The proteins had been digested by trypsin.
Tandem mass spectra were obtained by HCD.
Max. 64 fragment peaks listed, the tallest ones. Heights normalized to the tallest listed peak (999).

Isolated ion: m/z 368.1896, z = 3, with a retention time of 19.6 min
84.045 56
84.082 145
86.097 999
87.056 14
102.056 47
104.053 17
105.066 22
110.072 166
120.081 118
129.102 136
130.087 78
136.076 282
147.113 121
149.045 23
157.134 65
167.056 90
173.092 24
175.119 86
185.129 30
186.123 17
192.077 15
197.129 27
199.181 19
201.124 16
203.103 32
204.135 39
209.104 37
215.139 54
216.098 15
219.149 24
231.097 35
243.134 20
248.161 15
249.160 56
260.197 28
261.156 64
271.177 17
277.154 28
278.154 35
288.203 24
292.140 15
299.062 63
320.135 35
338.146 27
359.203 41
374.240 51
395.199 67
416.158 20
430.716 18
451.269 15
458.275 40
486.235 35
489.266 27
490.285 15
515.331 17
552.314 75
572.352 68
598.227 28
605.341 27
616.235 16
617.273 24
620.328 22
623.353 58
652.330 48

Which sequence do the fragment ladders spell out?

The uncharged mass of the precursor at m/z 368.1896 (3+) is 1101.547 Da.

Reading the y ions from the C-terminus, with water plus a proton (19.018) as the start:
y1 147.113: +128.095 = K
y2 204.135: +57.022 = G
y3 261.156: +57.021 = G
y4 374.240: +113.084 = L/I
y5 489.266: +115.026 = D
y6 652.330: +163.064 = Y
Spacing between the final y ion and MH+: 450.22 = a gap (residues unknown)

Combined: {450.22}YDLGGK. These steps give only the mass of each gap. Each L may be isoleucine.

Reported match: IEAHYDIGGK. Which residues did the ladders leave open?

450.22: IEAH, 450.223 by calculation
Total: 1101.545 Da calculated, 1101.547 Da from the precursor.

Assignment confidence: very strong, 99%
Interpreted peaks: 84.045 = E-18 immonium, 84.082 = K-17 immonium, 86.097 = L/I immonium, 102.056 = E immonium, 110.072 = H immonium, 129.102 = y1-18, 130.087 = y1-17, 136.076 = Y immonium, 147.113 = y1, 186.123 = y2-18, 204.135 = y2, 209.104 = internal AH, 215.139 = a2, 243.134 = b2, 261.156 = y3, 320.135 = internal EAH-18, 338.146 = internal EAH, 374.240 = y4, 395.199 = y7^2, 416.158 = internal HYD, 430.716 = y8^2, 486.235 = y9-18^2, 489.266 = y5, 652.330 = y6